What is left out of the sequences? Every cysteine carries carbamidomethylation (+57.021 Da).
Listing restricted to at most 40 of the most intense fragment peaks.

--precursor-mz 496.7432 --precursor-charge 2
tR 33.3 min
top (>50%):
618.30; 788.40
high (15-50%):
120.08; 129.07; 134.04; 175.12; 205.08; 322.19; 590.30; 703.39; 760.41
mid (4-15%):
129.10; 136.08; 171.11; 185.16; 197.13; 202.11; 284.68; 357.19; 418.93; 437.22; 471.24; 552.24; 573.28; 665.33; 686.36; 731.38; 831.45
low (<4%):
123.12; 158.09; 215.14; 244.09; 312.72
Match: RAEGGFLGAD
Conf.: near certain, 99%
Molecular formula: C42H65N13O15 | Monoisotopic mass: 991.4723 Da | Error: -0.5 ppm | Matched intensity: 71% | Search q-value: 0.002 | Observed mass: 991.472 Da | Termini: one end was not made by the enzyme | Order not fixed by the main ion series: R1-E3
Fragment annotation: 134.04: y1; 205.08: y2; 357.19: b3; 471.24: b5; 618.30: b6; 731.38: b7; 788.40: b8; 244.09: y3-H2O; 590.30: a6; 703.39: a7; 760.41: a8; 129.07: GA internal; 171.11: LG internal; 120.08: immonium F

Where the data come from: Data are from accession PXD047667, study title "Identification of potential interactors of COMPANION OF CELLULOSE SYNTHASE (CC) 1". Source species: Arabidopsis thaliana. Conditions of this sample: material: seedlings; time: 10 days growth; medium: liquid half-strength Murashige and Skoog with 1% sucrose; extract: microsomal fraction, anti-GFP immunoprecipitation. The peptides come from proteins digested with trypsin. Which instrument and fragmentation? Q Exactive HF and HCD.